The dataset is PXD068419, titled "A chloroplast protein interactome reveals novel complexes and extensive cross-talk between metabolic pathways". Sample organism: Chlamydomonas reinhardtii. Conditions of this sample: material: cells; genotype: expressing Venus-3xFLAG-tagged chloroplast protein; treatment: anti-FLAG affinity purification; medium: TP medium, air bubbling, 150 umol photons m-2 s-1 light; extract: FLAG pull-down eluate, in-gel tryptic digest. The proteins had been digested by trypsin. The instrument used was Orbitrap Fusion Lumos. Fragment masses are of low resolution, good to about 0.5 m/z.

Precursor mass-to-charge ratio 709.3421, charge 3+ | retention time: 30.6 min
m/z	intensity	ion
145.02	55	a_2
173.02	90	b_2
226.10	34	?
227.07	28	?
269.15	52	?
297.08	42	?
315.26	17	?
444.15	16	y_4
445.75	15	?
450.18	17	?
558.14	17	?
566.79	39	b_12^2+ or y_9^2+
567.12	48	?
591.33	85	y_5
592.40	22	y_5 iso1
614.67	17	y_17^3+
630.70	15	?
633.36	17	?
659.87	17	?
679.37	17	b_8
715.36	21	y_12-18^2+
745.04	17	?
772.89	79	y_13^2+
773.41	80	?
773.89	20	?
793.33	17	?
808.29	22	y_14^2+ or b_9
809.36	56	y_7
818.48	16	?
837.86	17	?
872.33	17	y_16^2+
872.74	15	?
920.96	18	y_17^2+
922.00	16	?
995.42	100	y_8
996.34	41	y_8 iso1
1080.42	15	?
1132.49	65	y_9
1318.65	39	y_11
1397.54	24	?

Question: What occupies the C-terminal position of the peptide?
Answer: R, that is, arginine.

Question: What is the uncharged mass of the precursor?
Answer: It comes to 2125.004 Da, via (m/z − 1.00728) × 3.

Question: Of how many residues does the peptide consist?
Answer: It has 20 residues.

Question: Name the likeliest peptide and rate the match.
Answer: TALPAGAPESVHWCDFPATR - 99%

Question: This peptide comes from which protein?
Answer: isoleucine--tRNA ligase (CHLRE_16g651750v5, A8J9F3), residues 810 to 829.

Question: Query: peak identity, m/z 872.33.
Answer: The peak at m/z 872.33 belongs to y_16^2+, i.e. the last 16 residues (AGAPESVHWCDFPATR), charge 2+.

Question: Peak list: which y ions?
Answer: y4, y5, y7, y8, y9, y11, y13, y16 and y17.